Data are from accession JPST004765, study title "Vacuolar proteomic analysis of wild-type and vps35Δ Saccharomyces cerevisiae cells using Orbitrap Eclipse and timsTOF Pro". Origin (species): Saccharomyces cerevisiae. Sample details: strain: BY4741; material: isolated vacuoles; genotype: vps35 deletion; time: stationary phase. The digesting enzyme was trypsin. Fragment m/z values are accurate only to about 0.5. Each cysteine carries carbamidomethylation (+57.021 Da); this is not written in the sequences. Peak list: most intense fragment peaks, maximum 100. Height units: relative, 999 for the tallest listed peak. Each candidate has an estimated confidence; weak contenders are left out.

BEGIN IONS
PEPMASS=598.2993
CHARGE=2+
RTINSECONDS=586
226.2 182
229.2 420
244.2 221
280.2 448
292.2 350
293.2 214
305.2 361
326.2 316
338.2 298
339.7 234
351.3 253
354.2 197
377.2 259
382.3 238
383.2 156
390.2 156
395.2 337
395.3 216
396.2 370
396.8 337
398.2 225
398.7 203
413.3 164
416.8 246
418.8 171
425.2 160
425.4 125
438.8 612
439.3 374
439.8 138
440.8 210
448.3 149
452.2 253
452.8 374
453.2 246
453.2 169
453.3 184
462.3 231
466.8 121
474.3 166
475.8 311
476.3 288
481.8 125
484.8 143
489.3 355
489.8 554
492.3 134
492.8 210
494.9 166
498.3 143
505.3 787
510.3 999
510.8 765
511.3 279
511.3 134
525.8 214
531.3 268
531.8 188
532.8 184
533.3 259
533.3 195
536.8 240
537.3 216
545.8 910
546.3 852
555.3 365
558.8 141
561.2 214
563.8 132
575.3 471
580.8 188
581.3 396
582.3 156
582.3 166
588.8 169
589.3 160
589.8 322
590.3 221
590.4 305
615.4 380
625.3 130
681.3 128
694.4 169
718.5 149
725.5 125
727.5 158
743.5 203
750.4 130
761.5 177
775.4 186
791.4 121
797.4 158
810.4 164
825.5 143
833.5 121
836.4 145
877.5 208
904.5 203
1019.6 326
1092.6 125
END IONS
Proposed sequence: GEEHKPLLDAS (99%)
Mods: none
Theoretical neutral mass: 1194.5881 Da
Precursor error: -3.4 ppm
Explained intensity: 25%
Cleavages seen: 8 of 10
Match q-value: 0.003
From protein: Cell division control protein 48 (CDC48, P25694)
Protein positions: 2-12
Taxon: Saccharomyces cerevisiae
What each peak is: 292.2 y3, 396.2 b7²⁺, 425.2 a4, 440.8 y8²⁺, 452.8 b8²⁺, 453.2 b4, 505.3 y9²⁺, 510.3 b9²⁺, 545.8 b10²⁺, 581.3 b5, 582.3 b5 13C, 589.3 precursor-H2O²⁺, 615.4 y6, 725.5 y7-H2O, 743.5 y7, 791.4 b7, 904.5 b8, 1019.6 b9